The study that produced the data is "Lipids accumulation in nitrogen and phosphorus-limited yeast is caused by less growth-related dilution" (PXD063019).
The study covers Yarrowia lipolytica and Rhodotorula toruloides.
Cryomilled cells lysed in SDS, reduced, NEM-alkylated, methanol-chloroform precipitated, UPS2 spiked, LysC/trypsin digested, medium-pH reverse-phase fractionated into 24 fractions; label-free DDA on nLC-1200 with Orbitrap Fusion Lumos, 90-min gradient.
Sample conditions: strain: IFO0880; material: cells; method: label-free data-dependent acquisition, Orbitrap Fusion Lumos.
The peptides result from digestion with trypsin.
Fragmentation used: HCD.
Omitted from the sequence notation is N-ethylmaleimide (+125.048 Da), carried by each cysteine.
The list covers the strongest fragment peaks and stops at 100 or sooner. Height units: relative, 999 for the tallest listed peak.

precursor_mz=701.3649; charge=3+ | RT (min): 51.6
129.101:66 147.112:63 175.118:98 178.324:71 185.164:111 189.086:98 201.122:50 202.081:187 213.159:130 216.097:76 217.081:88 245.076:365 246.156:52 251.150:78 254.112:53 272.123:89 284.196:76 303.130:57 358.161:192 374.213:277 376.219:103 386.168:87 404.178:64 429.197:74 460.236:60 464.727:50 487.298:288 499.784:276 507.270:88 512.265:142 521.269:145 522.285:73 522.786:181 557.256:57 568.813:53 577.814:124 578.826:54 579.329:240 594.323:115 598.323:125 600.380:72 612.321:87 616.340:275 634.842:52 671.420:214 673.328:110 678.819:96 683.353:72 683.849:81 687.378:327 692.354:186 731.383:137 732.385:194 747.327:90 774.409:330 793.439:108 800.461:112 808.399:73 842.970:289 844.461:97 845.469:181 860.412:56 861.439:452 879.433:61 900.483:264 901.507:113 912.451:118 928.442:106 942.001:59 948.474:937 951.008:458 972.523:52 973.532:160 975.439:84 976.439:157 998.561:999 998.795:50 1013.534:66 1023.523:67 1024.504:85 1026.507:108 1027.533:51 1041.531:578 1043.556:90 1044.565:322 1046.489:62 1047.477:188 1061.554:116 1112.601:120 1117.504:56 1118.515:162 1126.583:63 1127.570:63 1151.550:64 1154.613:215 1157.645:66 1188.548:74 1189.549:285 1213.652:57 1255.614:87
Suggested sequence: SNTDVRPGTLISSSAELQAR
Chance of being right: 99%
Other candidates: none close
Monoisotopic mass: 2101.0764 Da; Explained intensity: 45%; Cleavages seen: 16 of 19; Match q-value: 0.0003; Measured neutral mass: 2101.073 Da; Residues whose order the peaks leave open: S1-N2, P7-T9
Fragment annotation:
| m/z | ion |
|---|---|
| 948.474 | y9 |
| 1041.531 | b10 |
| 951.008 | y18^2 |
| 861.439 | y8 |
| 774.409 | y7 |
| 687.378 | y6 |
| 842.970 | y16^2 |
| 487.298 | y4 |
| 374.213 | y3 |
| 616.340 | y5 |
| 900.483 | y17^2 |
| 1154.613 | b11 |
| 202.081 | b2 |
| 521.269 | b10^2 |
| 512.265 | b10-H2O^2 |
| 577.814 | b11^2 |
| 1061.554 | y10 |
| 673.328 | b6 |
| 793.439 | y15^2 |
| 928.442 | b9 |
| 189.086 | int. TD-CO |
| 175.118 | y1 |
| 217.081 | int. TD |
| 612.321 | b12-H2O^2 |
| 1024.504 | b10-NH3 |
| 216.097 | int. NT |
| 808.399 | b16^2 |
| 1023.523 | b10-H2O |
| 1013.534 | a10 |
| 942.001 | y18-H2O^2 |
| 303.130 | b3 |
| 246.156 | y2 |
| 201.122 | int. IS |
| 464.727 | b9^2 |
Looks chimeric with: DEIAQLHAFTQK (2+, m/z 700.86): y1 147.112, b2 245.076, b3 358.161, y3 376.219, b4 429.197, b5 557.256, y5 594.323, y6 731.383, y7 844.461, y8 972.523, y9 1043.556